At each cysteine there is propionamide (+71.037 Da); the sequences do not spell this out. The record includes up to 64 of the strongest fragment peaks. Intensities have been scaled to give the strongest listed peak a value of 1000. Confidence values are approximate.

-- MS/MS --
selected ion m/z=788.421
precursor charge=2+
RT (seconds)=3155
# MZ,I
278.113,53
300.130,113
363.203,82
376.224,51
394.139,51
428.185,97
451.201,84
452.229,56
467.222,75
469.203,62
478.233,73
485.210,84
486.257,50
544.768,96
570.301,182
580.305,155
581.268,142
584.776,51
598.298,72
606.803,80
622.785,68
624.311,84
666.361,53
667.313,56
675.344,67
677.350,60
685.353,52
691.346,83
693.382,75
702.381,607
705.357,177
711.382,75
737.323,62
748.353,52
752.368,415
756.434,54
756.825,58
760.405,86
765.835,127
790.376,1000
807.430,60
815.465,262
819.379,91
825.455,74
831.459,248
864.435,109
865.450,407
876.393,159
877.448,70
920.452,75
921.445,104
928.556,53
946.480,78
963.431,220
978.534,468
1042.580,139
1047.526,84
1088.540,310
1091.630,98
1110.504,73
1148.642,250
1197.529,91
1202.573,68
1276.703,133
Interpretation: NGQQGIIIQNFSTR 99%
Explained intensity: 32%; Bonds covered: 8 of 13; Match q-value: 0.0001; Observed mass: 1574.827 Da; Stretches of unproven order: N1-Q3, N10-F11, S12-R14
Marked peaks: 300.130 b3 | 363.203 y3 | 428.185 b4 | 485.210 b5 | 570.301 a6 | 581.268 b6-NH3 | 598.298 b6 | 624.311 y5 | 711.382 b7 | 752.368 y6 | 807.430 b8-NH3 | 865.450 y7 | 978.534 y8 | 1091.630 y9 | 1148.642 y10 | 1276.703 y11

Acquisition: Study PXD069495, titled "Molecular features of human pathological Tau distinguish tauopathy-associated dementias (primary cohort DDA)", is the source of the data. The analysed material came from Homo sapiens. Sample conditions: material: cerebral cortex; clinical group: Alzheimer disease; extract: sarkosyl-insoluble fraction. Protease for the digest: trypsin. For these measurements the instrument was timsTOF Pro.